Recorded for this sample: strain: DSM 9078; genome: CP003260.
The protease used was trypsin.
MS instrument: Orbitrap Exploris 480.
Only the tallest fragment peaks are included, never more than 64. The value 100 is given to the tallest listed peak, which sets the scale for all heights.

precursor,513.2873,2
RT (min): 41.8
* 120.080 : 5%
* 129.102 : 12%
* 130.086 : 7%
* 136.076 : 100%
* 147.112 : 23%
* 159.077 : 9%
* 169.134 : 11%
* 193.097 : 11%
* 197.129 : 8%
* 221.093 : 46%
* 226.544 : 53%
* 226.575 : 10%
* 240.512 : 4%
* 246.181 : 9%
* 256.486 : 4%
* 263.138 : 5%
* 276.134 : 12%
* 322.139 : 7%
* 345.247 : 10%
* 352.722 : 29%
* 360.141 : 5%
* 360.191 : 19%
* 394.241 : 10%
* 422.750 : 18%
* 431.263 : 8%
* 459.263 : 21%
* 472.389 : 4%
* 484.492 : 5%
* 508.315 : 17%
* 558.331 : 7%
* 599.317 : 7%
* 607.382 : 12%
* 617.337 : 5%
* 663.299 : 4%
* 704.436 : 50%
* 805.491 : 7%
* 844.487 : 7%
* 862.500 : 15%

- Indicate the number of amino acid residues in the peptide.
  9 amino acid residues.

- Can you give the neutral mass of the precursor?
  M = (m/z − 1.00728) × 2 = 1024.560 Da.

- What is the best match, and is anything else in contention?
  YGTPVYVVK
Chance of being right: 99%
Could also be: -

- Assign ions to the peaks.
  m/z 129.102: y1-H2O
m/z 130.086: y1-NH3
m/z 136.076: Y immonium
m/z 147.112: y1
m/z 159.077: int. GT
m/z 169.134: int. PV-CO
m/z 193.097: a2
m/z 197.129: int. PV
m/z 221.093: b2
m/z 246.181: y2
m/z 263.138: int. VY
m/z 322.139: b3
m/z 345.247: y3
m/z 352.722: y6 2+
m/z 360.191: int. PVY
m/z 394.241: y7-H2O 2+
m/z 422.750: y8-H2O 2+
m/z 459.263: int. PVYV
m/z 508.315: y4
m/z 558.331: int. PVYVV
m/z 607.382: y5
m/z 704.436: y6
m/z 805.491: y7
m/z 844.487: y8-H2O
m/z 862.500: y8

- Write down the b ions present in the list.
  b2 and b3.

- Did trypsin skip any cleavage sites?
  None.